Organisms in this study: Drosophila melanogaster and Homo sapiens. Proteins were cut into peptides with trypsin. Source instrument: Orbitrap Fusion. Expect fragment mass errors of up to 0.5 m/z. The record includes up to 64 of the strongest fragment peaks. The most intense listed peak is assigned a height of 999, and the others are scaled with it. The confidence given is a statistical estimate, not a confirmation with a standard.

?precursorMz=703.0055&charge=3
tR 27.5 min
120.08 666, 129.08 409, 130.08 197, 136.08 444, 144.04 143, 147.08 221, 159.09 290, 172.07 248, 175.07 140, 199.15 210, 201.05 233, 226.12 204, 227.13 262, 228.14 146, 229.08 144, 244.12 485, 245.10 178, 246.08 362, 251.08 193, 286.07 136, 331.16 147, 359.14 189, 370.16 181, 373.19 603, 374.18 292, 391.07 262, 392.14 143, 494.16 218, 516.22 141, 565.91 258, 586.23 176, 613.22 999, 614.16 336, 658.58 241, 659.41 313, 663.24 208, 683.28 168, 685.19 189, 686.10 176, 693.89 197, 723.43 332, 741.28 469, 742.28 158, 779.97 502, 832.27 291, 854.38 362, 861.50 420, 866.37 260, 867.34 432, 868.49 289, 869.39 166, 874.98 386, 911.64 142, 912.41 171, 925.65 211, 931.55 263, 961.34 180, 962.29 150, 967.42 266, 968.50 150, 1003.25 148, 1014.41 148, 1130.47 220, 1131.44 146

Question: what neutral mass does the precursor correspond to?
2105.995 Da, the result of (m/z minus 1.00728) times 3.

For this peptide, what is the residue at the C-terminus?
Lysine (K)

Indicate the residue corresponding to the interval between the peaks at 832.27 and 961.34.
The gap is 129.07, which matches glutamate (E), residue mass 129.04.

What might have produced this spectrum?
MNLSEDVDLEEFVARPDK (prob. 98%)

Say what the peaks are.
147.08 y1, 586.23 y5, 832.27 y7, 961.34 y8, 931.55 y16++, 246.08 b2, 129.08 y1-H2O, 331.16 a3, 359.14 y3 or b3, 659.41 y17+++ or y11++, 874.98 y15++ or b15++, 120.08 Imm-F

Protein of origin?
26S proteasome regulatory subunit 6B (CG16916, E1UIA5, Drosophila melanogaster), residues 347 to 364 (other genes whose proteins hold it: 1).

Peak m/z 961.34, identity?
Identity of m/z 961.34: y8 - the last 8 residues (EFVARPDK), charge 1+.

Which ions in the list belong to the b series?
b2.